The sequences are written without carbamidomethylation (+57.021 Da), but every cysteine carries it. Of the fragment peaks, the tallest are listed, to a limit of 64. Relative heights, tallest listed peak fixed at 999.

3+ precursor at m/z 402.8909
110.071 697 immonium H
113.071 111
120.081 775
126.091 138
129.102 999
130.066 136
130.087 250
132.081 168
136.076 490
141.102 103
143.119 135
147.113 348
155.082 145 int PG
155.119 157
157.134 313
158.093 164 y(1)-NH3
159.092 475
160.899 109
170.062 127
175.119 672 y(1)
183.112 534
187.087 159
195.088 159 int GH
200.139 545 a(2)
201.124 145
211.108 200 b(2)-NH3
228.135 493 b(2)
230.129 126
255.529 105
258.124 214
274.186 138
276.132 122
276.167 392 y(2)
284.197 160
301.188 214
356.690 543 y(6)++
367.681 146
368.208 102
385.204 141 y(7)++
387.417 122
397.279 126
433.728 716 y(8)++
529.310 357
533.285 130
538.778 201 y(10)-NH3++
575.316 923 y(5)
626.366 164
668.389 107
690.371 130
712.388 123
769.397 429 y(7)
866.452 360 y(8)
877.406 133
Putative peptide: LNLPGHGLETR (prob. 99%)
Mass error: -0.7 ppm; Matched intensity: 45%; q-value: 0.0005; From protein: Kallistatin (SERPINA4, P29622); Protein's organism: Homo sapiens; Observed mass: 1205.651 Da

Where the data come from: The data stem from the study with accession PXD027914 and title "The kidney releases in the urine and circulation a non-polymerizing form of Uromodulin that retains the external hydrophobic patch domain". Source species: Homo sapiens. The sample: material: urine; method: Orbitrap Exploris 480, FAIMS 3 compensation voltages, 180 min gradient. Protein cleavage by trypsin. The experiment used HCD for fragmentation.